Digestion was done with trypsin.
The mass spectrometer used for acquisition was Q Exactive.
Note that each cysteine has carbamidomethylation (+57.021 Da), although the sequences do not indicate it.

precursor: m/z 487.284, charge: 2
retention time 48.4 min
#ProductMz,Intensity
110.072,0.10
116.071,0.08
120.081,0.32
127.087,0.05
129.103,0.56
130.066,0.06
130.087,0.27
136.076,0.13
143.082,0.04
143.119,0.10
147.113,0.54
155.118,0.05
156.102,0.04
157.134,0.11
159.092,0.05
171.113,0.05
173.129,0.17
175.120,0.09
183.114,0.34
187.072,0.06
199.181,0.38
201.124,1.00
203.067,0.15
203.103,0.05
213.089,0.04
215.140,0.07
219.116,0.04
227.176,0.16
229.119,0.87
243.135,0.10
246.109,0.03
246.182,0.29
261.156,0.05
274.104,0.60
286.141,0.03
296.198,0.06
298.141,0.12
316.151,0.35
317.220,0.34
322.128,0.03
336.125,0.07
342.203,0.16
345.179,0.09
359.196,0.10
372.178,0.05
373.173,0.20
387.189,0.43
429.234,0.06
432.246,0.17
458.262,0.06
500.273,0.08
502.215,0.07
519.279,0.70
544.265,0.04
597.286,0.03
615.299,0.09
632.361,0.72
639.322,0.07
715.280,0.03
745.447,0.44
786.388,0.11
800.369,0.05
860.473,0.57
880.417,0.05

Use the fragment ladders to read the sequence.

With a charge of 2+, the precursor at m/z 487.284 amounts to 972.553 Da as a neutral molecule.

Take water plus a proton (19.018) as the start and read the y series from the C-terminus:
y1 147.113: +128.095 = K
y2 246.182: +99.069 = V
y3 317.220: +71.038 = A
y4 432.246: +115.026 = D
y5 519.279: +87.033 = S
y6 632.361: +113.082 = L/I
y7 745.447: +113.086 = L/I
y8 860.473: +115.026 = D
Last y ion to MH+: 113.09 = L/I

b ladder (N-terminus first), start = proton (1.007):
b2 229.119: +228.112 = a gap that fits D + L/I, or E + V, or M + P (order open)
b3 342.203: +113.084 = L/I

The peptide IDILSDAVK is the match, with a theoretical mass of 972.549 Da. Telling L from I takes more than these masses.

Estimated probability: 0.99
Peak assignments:
y1: 147.113
y2: 246.182
y3: 317.220
y4: 432.246
y5: 519.279
y6: 632.361
y7: 745.447
y8: 860.473
b2: 229.119
b3: 342.203
y1-H2O: 129.103
y1-NH3: 130.087
a2: 201.124
internal-AV-CO: 143.119
internal-AV: 171.113
internal-DA: 187.072
internal-IL-CO: 199.181
internal-SD: 203.067
internal-IL: 227.176
internal-SDA: 274.104
internal-DAV: 286.141
internal-LSD-H2O: 298.141
internal-LSD: 316.151
internal-SDAV: 373.173
internal-LSDA: 387.189
internal-DILS: 429.234